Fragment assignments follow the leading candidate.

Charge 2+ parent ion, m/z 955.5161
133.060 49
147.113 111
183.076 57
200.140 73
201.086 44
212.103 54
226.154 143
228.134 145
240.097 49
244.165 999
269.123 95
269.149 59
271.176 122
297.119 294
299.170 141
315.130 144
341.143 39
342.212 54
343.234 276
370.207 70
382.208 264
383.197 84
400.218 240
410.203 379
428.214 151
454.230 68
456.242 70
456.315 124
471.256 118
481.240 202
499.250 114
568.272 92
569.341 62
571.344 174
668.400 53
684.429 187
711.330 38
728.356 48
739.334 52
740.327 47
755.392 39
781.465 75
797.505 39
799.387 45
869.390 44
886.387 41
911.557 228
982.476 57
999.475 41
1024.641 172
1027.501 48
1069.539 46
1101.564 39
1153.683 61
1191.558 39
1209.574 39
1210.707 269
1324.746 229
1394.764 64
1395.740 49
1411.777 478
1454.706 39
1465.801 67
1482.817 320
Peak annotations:
y1 +K 147.11
y2 +P 244.17
y3 +V 343.23
y4 +I 456.32
y5 +D 571.34
y6 +L 684.43
y7 +I 797.51
y8 +N 911.56
y9 +I 1024.64
y10 +E 1153.68
y11 +G 1210.71
y12 +N 1324.75
y13 +S 1411.78
y14 +A 1482.82
b2 +EA 201.09
b4 +GG 315.13
b5 +L 428.21
b6 +A 499.25
b10 886.39
b11 +I 999.48
b15 1454.71
y2-H2O 226.15
y13-NH3 1394.76
y14-NH3 1465.80
b2-H2O 183.08
b3-H2O 240.10
b4-H2O 297.12
b5-H2O 410.20
b6-H2O 481.24
b7-H2O 568.27
b9-H2O 739.33
b9-NH3 740.33
b13-NH3 1209.57
a5 400.22
a6 471.26
int IN-CO 200.14
int IN 228.13
int AGGL 299.17
int NILD 456.24
Peptide call: EAGGLASNGEINILDIVPK
Probability correct: 99%
Could also be: n/a
Molecular formula: C83H140N22O29
Monoisotopic mass: 1909.0157 Da
Mass error: +1.0 ppm
Bonds covered: 16 of 18
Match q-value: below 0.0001
Protein match: Fructose-1,6-bisphosphatase isozyme 2 (100114529, A0A7M7IPB6)
Protein positions: 293-311
Organism: Nasonia vitripennis
Measured neutral mass: 1909.018 Da
Order taken from the database: E1-A2

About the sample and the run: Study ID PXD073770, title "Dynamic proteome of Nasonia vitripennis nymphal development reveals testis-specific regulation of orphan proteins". Taxon: Nasonia vitripennis. Proteins were proteolysed with trypsin. The instrument in this experiment was Q Exactive HF.